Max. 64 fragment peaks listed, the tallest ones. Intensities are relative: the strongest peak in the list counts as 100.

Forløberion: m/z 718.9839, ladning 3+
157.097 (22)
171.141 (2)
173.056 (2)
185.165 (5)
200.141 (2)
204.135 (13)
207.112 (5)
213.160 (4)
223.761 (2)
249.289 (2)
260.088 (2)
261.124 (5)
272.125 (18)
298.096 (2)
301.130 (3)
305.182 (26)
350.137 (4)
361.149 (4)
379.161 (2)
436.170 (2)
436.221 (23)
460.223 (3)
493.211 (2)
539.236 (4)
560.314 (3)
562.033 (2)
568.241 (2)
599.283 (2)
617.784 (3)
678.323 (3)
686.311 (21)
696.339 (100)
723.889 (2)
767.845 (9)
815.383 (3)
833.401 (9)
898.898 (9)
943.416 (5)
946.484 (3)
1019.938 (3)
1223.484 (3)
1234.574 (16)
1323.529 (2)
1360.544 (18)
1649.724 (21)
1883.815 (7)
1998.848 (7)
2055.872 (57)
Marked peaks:
mz,ion
204.135,y2 +GK
305.182,y3 +T
436.221,y4 +M
599.283,y5 +Y
696.339,y6 +P
833.401,y7 +H
946.484,y8 +L
1234.574,y10 +C[Carbamidomethyl]Q
617.784,y10^2
686.311,y11^2 +H
767.845,y12^2 +Y
1649.724,y13 +D
898.898,y14^2 +F
1883.815,y15 +S
1998.848,y16 +D
2055.872,y17 +G
157.097,b2 +VG
272.125,b3 +D
678.323,y6-H2O
815.383,y7-H2O
1019.938,y17-NH3^2
173.056,int GD
260.088,int GDS
261.124,int PY
298.096,int HC[Carbamidomethyl]
301.130,int YH
350.137,int DSF
493.211,int PYMT
539.236,int HC[Carbamidomethyl]QL
Suggested sequence: VGDSFDYHC[Carbamidomethyl]QLHPYMTGK
Confidence: 99%
Runners-up: -
Formula: C95H135N25O29S2
Calculated mass: 2153.9299 Da
Precursor mass error: -0.0 ppm
Bond coverage: 15 of 17
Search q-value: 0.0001
Protein match: Putative blue (Type 1) copper domain protein (NVIE_027550, A0A060HVG4)

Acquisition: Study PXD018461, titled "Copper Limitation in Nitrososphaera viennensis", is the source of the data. The sample was taken from Nitrososphaera viennensis EN76. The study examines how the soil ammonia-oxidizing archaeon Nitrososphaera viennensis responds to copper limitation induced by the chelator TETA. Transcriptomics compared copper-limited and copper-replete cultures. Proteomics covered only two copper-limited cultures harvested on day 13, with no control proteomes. Recorded for this sample: strain: EN76; material: cells; treatment: copper limitation (TETA chelator); time: 13 days; extract: TRIzol protein extract. Proteolysis: trypsin. Spectra from Q Exactive Plus. Peaks come from MaxQuant's processed lists, in which most multiply charged fragments are given as 1+.